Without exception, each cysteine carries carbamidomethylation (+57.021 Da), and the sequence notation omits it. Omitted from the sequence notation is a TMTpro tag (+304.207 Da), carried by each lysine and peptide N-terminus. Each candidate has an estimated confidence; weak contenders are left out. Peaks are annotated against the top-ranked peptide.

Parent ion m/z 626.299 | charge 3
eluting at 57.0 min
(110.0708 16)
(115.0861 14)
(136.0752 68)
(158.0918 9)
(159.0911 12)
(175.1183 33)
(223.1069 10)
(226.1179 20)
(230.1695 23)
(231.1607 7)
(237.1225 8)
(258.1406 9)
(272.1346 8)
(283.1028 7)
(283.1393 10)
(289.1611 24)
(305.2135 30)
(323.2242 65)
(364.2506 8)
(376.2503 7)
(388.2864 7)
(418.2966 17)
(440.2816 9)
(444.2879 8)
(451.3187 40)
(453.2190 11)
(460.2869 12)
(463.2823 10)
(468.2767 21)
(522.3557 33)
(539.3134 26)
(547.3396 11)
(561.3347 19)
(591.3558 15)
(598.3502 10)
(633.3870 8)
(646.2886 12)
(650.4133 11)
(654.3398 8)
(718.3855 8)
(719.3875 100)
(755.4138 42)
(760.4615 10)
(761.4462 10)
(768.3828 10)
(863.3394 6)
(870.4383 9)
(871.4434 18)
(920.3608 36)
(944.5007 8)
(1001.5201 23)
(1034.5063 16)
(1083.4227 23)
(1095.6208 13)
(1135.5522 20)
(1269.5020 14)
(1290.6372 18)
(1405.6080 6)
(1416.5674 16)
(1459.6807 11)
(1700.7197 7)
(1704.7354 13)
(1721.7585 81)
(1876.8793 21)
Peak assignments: 175.12 [y1 +R]; 289.16 [y2 +N]; 646.29 [y6]; 863.34 [y8 +GC]; 920.36 [y9 +G]; 1083.42 [y10 +Y]; 1269.50 [y11 +W]; 1416.57 [y12 +F]; 231.16 [b1^2 +R]; 1459.68 [b10]; 158.09 [y1-17]; 272.13 [y2-17]; 591.36 [b2-17]; 1876.88 [precursor]; 136.08 [immonium Y]; 159.09 [immonium W]; 305.21 [cleaved tag]
Leading candidate: RFWYGGCGGNENR [99%]
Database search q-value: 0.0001
Protein match: Collagen alpha-3(VI) chain (Col6a3, E9PWQ3)
Location: 3255-3267
Species: Mus musculus
Residues whose order the peaks leave open: G6-C7, G8-N10

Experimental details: The sample originates from Mus musculus. Recorded for this sample: material: chondrocytes; extract: total protein (unenriched); fraction: 11. The sample was digested using trypsin. Acquired on Orbitrap Fusion Lumos.